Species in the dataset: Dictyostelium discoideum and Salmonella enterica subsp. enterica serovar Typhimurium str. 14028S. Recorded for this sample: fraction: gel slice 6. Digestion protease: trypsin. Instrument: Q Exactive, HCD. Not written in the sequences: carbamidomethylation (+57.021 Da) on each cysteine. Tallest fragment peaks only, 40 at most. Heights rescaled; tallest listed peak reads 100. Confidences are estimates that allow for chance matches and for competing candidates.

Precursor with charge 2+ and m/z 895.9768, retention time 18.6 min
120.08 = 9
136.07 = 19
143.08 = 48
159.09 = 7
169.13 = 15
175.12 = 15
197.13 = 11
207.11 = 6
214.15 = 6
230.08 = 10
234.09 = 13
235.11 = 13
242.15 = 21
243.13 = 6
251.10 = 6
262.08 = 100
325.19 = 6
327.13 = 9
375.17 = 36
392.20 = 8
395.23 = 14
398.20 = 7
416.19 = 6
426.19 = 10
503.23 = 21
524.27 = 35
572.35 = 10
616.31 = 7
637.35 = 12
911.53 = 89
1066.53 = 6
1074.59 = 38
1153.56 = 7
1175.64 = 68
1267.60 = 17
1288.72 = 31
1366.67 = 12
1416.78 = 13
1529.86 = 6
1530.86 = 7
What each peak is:
y1	175.12
y5	572.35
y8	911.53
y9	1074.59
y10	1175.64
y11	1288.72
y12	1416.78
y13	1529.86
b2	262.08
b3	375.17
b4	503.23
b5	616.31
a2	234.09
LQ-CO internal	214.15
LQ internal	242.15
LE internal	243.13
imm(Y)	136.07
y13 M+1	1530.86
Sequence: [Carbamyl]-SMLQITYPLENGIIR
Confidence in the match: 80%
Competing matches: none close
Neutral mass: 1789.939 Da